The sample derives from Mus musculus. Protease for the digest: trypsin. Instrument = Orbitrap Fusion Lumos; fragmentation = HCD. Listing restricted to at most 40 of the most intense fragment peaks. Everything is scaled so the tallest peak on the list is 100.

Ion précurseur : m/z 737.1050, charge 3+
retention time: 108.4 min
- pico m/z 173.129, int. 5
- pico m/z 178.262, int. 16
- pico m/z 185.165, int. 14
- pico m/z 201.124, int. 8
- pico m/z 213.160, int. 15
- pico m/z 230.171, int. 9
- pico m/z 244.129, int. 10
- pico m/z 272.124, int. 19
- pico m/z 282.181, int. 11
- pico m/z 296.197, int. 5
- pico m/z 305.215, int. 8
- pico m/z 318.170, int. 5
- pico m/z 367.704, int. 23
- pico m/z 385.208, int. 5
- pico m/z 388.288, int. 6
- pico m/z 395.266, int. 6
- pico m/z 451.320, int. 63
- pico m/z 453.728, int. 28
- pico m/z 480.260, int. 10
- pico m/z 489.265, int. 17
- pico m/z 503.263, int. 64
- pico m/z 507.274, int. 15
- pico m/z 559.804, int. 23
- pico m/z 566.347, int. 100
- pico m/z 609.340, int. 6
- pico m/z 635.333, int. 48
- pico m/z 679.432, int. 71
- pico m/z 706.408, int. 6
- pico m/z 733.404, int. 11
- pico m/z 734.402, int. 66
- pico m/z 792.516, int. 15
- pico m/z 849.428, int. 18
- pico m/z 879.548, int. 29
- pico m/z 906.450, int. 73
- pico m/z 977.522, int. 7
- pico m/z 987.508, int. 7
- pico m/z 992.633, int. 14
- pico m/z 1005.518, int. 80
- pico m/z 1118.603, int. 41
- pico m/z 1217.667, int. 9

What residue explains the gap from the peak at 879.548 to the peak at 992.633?
Difference 113.085, in line with leucine or isoleucine (L/I) (residue mass 113.084).

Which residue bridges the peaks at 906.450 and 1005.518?
Delta = 99.068; match: valine (V) (residue mass 99.068).

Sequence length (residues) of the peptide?
Peptide length = 15 residues.

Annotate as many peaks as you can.
173.129 internal LS-CO
185.165 internal VL-CO
201.124 internal LS
213.160 internal VL
272.124 internal VN(deam)G
305.215 whole tag
385.208 internal N(deam)GVL
451.320 y1
489.265 b2-H2O
507.274 b2
566.347 y2
635.333 b3
679.432 y3
706.408 a4
734.402 b4
792.516 y4
849.428 b5
879.548 y5
906.450 b6
977.522 a7
987.508 b7-H2O
992.633 y6
1005.518 b7
1118.603 b8
1217.667 b9

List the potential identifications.
(tmtpro)-SDQVN(deam)GVLVLSLLDK(tmtpro), 0.99

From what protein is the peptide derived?
Caveolae-associated protein 1 (Cavin1, O54724), residues 48 to 62.

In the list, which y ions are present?
y1, y2, y3, y4, y5 and y6.

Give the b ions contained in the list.
b2, b3, b4, b5, b6, b7, b8 and b9.

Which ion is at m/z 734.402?
The signal at m/z 734.402 is annotated b4: the first 4 residues (SDQV), charge 1+.